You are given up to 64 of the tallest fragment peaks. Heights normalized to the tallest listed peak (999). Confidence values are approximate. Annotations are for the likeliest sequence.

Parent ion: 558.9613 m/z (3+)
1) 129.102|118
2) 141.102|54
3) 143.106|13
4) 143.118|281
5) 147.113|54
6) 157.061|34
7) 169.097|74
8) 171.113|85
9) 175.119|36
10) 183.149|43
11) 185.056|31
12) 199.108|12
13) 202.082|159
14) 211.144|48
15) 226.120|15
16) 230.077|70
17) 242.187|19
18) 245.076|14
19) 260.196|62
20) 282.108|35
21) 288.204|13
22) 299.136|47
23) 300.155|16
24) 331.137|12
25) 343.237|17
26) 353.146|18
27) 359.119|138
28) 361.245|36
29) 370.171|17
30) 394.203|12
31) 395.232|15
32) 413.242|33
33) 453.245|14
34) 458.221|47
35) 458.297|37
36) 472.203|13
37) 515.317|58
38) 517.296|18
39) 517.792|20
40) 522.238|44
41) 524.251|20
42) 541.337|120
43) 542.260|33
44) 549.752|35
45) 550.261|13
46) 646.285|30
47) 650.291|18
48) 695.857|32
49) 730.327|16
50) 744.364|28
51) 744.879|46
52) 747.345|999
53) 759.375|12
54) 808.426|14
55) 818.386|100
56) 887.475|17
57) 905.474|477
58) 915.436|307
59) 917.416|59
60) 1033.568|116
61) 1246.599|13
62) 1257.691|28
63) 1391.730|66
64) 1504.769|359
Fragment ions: y1 (147.113), y2 (260.196), y4 (517.296), y6 (808.426), y7 (905.474), y7++ (453.245), y8 (1033.568), y11++ (695.857), y12 (1504.769), b2 (171.113), y1-H2O (129.102), y2-H2O (242.187), y7-H2O (887.475), y10-H2O (1257.691), y12-NH3++ (744.364), a2 (143.118), internal-NDE (359.119), internal-NDEI (472.203), internal-PYQQE (646.285)
Rank 1: AVNDEIKPYQQEIK 0.99
Monoisotopic mass: 1673.8625 Da | Precursor error: -0.2 ppm | Share of listed intensity explained: 39% | Backbone bonds with an ion: 8 of 13 | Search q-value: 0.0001 | Precursor neutral mass: 1673.862 Da

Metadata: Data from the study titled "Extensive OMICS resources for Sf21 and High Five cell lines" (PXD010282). Species listed for the study: Spodoptera frugiperda and Trichoplusia ni. Sample conditions: strain: High Five; material: cells; extract: tryptic peptides, high pH reversed-phase prefractionated; method: MaxQuant Andromeda peak list, HCD FTMS. The digesting enzyme was trypsin. The peak lists were processed by MaxQuant, which moves fragments of known charge to their 1+ m/z.